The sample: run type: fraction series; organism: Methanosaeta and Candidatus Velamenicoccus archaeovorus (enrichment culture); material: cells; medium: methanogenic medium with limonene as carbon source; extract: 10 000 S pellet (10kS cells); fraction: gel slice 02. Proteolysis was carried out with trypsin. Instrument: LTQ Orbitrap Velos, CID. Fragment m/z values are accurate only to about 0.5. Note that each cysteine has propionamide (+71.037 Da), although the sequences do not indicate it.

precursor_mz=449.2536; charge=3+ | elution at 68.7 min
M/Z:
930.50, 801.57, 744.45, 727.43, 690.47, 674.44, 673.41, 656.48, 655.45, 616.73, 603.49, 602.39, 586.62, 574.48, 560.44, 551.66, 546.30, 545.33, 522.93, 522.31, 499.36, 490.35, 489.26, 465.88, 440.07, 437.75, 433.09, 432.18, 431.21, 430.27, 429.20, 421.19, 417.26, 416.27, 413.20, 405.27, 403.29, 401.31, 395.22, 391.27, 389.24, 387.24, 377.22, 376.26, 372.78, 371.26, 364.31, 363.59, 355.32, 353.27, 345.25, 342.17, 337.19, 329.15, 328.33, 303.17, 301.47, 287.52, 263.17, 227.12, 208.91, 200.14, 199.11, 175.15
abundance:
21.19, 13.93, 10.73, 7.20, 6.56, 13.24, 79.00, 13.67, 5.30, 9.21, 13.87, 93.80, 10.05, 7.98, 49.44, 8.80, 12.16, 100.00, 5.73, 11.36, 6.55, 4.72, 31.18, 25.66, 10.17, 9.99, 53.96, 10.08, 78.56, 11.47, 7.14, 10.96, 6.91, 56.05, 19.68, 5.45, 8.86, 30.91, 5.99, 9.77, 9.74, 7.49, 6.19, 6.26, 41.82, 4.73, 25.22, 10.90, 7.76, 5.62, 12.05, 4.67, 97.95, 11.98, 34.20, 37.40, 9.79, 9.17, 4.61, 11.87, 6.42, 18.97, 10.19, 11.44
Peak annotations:
  175.15 y(1) +R
  303.17 y(2) +Q
  416.27 y(3) +L
  545.33 y(4) +E
  744.45 y(6) +AQ
  372.78 y(6)(2+)
  429.20 y(7)(2+) +I
  560.44 y(9)(2+) +DF
  616.73 y(10)(2+) +L
  227.12 b(2) +IL
  342.17 b(3) +D
  489.26 b(4) +F
  602.39 b(5) +I
  801.57 b(7) +AQ
  401.31 b(7)(2+)
  930.50 b(8) +E
  465.88 b(8)(2+)
  522.31 b(9)(2+) +L
  586.62 b(10)(2+) +Q
  727.43 y(6)-NH3
  199.11 a(2)
  328.33 b(6)-H2O(2+) or y(5)-H2O(2+)
  337.19 y(5)(2+) or b(6)(2+)
  673.41 y(5) or b(6)
  417.26 y(3) M+1
  490.35 b(4) M+1
  546.30 y(4) M+1
  603.49 b(5) M+1
Likeliest peptide: ILDFIAQELQR, probability 0.99
Calculated mass: 1344.7402 Da
Share of listed intensity explained: 65%
Backbone bonds with an ion: 9 of 10
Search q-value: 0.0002
Precursor neutral mass: 1344.739 Da
Stretches of unproven order: A6-Q7